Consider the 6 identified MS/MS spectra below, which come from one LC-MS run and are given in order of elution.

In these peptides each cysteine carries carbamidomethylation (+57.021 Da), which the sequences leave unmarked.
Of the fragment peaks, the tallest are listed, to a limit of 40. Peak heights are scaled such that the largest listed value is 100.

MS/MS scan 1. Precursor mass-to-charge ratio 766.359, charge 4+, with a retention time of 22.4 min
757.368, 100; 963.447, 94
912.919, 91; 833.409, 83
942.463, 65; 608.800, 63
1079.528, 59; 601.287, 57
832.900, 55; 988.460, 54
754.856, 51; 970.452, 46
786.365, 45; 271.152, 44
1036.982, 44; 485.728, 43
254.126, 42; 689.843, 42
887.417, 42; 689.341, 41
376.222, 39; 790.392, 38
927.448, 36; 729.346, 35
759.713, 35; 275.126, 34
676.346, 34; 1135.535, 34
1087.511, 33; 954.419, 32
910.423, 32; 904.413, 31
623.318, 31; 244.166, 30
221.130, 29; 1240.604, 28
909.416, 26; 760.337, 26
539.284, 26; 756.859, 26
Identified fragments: 376.222 y3, 539.284 y4, 676.346 y5, 790.392 y6, 927.448 y7, 1240.604 y10, 689.341 y11^2, 754.856 y12^2, 832.900 y14^2, 912.919 y15^2, 963.447 y16^2, 1036.982 y17^2, 1087.511 y18^2, 271.152 b2, 601.287 b4, 729.346 b5, 786.365 b6, 887.417 b7, 988.460 b8, 1135.535 b9, 910.423 y7-NH3, 904.413 y15-NH3^2, 254.126 b2-NH3, 970.452 b8-H2O, 485.728 b8-H2O^2, 689.843 y11^2 isotope, 833.409 y14^2 isotope
Likeliest peptide: NRW(ox)QQGTTFTCGVMHEALHNHYTQK with an M+2 precursor
Assignment confidence: 99%
Mods: oxidation on W3; Protein's organism: Equus caballus

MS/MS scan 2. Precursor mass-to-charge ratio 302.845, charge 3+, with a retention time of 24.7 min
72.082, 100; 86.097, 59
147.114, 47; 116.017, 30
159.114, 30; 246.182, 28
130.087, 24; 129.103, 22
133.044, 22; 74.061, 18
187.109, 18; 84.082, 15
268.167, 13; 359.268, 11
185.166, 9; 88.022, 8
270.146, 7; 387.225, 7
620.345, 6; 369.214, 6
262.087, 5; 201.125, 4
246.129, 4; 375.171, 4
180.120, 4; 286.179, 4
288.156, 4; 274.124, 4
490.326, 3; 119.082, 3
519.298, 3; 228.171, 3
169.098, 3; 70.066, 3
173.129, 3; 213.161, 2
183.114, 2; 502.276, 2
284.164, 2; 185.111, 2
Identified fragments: 147.114 y1, 74.061 y1^2, 246.182 y2, 359.268 y3, 519.298 y4, 620.345 y5, 187.109 b2, 286.179 b3, 387.225 b4, 129.103 y1-H2O, 130.087 y1-NH3, 228.171 y2-H2O, 502.276 y4-NH3, 169.098 b2-H2O, 268.167 b3-H2O, 369.214 b4-H2O, 159.114 a2, 173.129 VT-CO internal, 183.114 VT-H2O internal, 185.166 LV-CO internal, 201.125 VT internal, 213.161 LV internal, 246.129 CL-CO internal, 262.087 TC internal, 270.146 SVT-H2O internal, 274.124 CL internal, 288.156 SVT internal, 375.171 TCL internal, 72.082 imm(V), 84.082 imm(K-NH3), 86.097 imm(L/I), 133.044 imm(C(cam))
Likeliest peptide: VSVTCLVK with an M+1 precursor
Assignment confidence: 99%
Mods: only the fixed ones

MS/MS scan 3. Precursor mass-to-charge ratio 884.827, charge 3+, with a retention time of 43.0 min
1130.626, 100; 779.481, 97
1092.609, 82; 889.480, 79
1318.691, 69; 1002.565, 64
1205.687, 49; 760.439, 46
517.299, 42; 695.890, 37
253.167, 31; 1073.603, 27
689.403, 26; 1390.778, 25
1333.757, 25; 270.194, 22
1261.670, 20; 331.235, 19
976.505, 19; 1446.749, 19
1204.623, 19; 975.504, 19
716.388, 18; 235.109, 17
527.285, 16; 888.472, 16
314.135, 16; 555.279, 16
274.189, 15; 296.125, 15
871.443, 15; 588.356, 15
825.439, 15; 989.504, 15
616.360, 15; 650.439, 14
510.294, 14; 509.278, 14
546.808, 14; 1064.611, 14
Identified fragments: 331.235 y3, 588.356 y5, 689.403 y6, 760.439 y7, 889.480 y8, 1002.565 y9, 1073.603 y10, 1130.626 y11, 1261.670 y12, 1318.691 y13, 1446.749 y14, 270.194 b2, 650.439 b6, 779.481 b7, 1092.609 b10, 546.808 b10^2, 1205.687 b11, 1333.757 b12, 1390.778 b13, 695.890 b13^2, 825.439 b16^2, 253.167 b2-NH3, 1064.611 a10, 296.125 EPS-H2O internal, 314.135 EPS internal, 510.294 PGLLE internal, 555.279 PSELQ internal
Likeliest peptide: LRPGLLEPSELQGMGALEATAWALK with an M+1 precursor
Assignment confidence: 90%
Mods: none; Protein's organism: Equus caballus

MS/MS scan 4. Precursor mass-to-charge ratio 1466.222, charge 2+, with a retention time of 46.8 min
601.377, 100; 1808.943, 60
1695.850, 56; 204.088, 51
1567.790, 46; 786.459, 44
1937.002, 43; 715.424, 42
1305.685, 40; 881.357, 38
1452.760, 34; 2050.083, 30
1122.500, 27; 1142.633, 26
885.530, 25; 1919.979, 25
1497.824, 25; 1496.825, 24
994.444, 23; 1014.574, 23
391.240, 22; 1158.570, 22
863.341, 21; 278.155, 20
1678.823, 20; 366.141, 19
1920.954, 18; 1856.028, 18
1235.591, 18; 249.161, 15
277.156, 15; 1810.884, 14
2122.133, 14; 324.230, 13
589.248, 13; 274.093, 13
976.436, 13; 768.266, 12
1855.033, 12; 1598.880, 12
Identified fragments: 278.155 y2, 391.240 y3, 601.377 y5, 715.424 y6, 786.459 y7, 885.530 y8, 1014.574 y9, 1142.633 y10, 1305.685 y11, 1452.760 y12, 1567.790 y13, 1695.850 y14, 1808.943 y15, 1937.002 y16, 2050.083 y17, 277.156 b2, 881.357 b8, 994.444 b9, 1122.500 b10, 1235.591 b11, 1678.823 y14-NH3, 1919.979 y16-NH3, 863.341 b8-H2O, 976.436 b9-H2O, 249.161 a2, 324.230 PLL internal
Likeliest peptide: IYEDSDSALQLQDFYQEVANPLLMK with an M+1 precursor
Assignment confidence: 99%
Mods: none; Protein's organism: Equus caballus

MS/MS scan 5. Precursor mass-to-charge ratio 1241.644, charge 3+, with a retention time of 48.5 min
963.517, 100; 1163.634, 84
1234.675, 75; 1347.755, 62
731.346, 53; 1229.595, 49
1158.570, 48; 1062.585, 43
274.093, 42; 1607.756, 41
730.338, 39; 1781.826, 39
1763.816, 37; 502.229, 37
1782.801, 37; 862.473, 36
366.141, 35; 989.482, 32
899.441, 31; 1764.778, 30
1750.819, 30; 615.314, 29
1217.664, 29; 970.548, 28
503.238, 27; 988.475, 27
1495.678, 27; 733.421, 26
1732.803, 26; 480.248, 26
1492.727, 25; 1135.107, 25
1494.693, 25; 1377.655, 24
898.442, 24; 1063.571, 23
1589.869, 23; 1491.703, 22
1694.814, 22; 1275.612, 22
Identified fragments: 733.421 y7, 862.473 y8, 963.517 y9, 1062.585 y10, 1163.634 y11, 1234.675 y12, 1347.755 y13, 1589.869 y15, 970.548 y19^2, 1607.756 b14, 1781.826 b16, 1217.664 y12-NH3, 1763.816 b16-H2O, 480.248 PGPVE internal
Likeliest peptide: VMEFSDGLSEHVYLSSPGPVEILATVTESLTGISR with an M+2 precursor
Assignment confidence: 90%
Mods: none; Protein's organism: Equus caballus

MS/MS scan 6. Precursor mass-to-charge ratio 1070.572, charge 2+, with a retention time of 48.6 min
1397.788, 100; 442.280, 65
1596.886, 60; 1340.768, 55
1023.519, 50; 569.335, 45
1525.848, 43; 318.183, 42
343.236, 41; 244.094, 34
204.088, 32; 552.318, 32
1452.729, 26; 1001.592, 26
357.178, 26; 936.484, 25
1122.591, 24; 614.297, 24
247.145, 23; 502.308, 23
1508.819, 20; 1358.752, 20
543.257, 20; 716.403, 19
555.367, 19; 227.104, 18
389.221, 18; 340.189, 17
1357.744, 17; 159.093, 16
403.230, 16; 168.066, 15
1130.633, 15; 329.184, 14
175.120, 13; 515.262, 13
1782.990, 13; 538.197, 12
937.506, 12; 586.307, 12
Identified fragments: 175.120 y1, 442.280 y4, 555.367 y5, 1001.592 y9, 1130.633 y10, 1340.768 y12, 1397.788 y13, 1525.848 y14, 1596.886 y15, 244.094 b3, 357.178 b4, 543.257 b5, 614.297 b6, 1508.819 y14-NH3, 329.184 a4, 515.262 a5, 340.189 PLE internal, 159.093 imm(W)
Likeliest peptide: N(deam)GALWAQGPLETMTLLPVAR with an M+1 precursor
Assignment confidence: 90%
Mods: deamidation on N1; Protein's organism: Equus caballus

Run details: This one is from Equus caballus. The sample: material: airway mucus from bronchoalveolar lavage fluid; extract: Alcian Blue precipitated mucus pellet, FASP tryptic digest. The protease here was trypsin. The instrument was Q Exactive HF, and the fragmentation method was HCD.